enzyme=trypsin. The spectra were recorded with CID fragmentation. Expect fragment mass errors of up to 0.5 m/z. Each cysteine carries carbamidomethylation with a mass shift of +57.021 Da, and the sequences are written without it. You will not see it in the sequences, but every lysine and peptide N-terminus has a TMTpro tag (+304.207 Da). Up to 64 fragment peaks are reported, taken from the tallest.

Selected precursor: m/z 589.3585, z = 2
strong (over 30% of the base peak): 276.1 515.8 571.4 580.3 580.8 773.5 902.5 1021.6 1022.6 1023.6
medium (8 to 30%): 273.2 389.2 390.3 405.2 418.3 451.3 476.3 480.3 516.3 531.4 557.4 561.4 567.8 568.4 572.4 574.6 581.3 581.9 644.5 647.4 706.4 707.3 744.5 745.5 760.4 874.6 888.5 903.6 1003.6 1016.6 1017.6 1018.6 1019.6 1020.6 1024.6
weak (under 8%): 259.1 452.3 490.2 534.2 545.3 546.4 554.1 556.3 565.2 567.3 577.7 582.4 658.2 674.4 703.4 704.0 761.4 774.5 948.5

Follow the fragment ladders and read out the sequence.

The uncharged mass of the precursor at m/z 589.3585 (2+) is 1176.702 Da.

y series, reading in from the C-terminus, initial value water plus a proton (19.018):
y2 276.1: +257.1 = possibly A + W, or C(+57.02) + P, or E + Q, or R + T (order not shown)
y3 405.2: +129.1 = E
y4 534.2: +129.0 = E
y5 647.4: +113.2 = L/I
y6 760.4: +113.0 = L/I
MH+ exceeds the last y ion by 417.3, corresponding to L/I with the terminal +304.21

b series, read from the N-terminus, starting from a proton (1.007):
b1 418.3: +417.3 = L/I with the terminal +304.21
b2 531.4: +113.1 = L/I
b3 644.5: +113.1 = L/I
b4 773.5: +129.0 = E
b5 902.5: +129.0 = E
b6 1003.6: +101.1 = T
From the end of the b ladder to the whole peptide (MH+, less water): 156.1 = R

The peptide matched here is LIIEETR; its mass is calculated as 1176.704 Da. The masses do not tell L from I, so that choice is not read from the ladders.

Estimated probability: 98%
Peak assignments:
ion	m/z
y2-NH3	259.1
y2	276.1
y3	405.2
b1	418.3
b2	531.4
y4	534.2
precursor-H2O++	580.3
b3	644.5
y5	647.4
y6	760.4
y6 13C	761.4
b4	773.5
b4 13C	774.5
a5	874.6
b5	902.5
b5 13C	903.6
b6	1003.6